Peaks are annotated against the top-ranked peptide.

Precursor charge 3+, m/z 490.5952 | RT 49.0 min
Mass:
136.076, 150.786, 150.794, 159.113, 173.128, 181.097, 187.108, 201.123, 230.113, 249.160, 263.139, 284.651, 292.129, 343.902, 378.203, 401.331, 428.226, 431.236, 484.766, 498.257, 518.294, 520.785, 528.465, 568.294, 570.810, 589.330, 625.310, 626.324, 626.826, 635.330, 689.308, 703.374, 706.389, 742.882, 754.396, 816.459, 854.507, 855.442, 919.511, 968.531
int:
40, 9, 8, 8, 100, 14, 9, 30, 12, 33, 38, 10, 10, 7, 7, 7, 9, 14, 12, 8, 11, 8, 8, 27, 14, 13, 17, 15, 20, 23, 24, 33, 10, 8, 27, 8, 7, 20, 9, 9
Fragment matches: 431.236 is y4; 568.294 is y5 +H; 284.651 is y5++; 754.396 is y7 +SV; 855.442 is y8 +T; 428.226 is y8++; 968.531 is y9 +L; 484.766 is y9++; 570.810 is y11++ +TA; 635.330 is y12++ +E; 201.123 is b2 +TV; 626.324 is y12-H2O++; 173.128 is a2; 159.113 is int SV-CO; 187.108 is int SV; 626.826 is y12-H2O++ isotope
Ranking:
1. TVETALTSVHGAQR	very strong
Modifications: none; Formula: C61H104N20O22; Intensity explained: 50%; Bonds covered: 7 of 13; Organism: Chlamydomonas reinhardtii

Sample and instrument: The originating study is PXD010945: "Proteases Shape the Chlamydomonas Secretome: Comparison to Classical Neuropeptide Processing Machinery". In terms of species, the sample is from Chlamydomonas reinhardtii. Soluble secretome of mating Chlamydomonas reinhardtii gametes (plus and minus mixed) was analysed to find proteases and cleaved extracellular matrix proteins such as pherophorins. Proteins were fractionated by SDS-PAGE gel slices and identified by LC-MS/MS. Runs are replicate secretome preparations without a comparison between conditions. Sample details: material: soluble secretome of mating gametes; extract: SDS-PAGE gel slice, tryptic digest. Digestion of the proteins employed trypsin. Acquired on Orbitrap Fusion.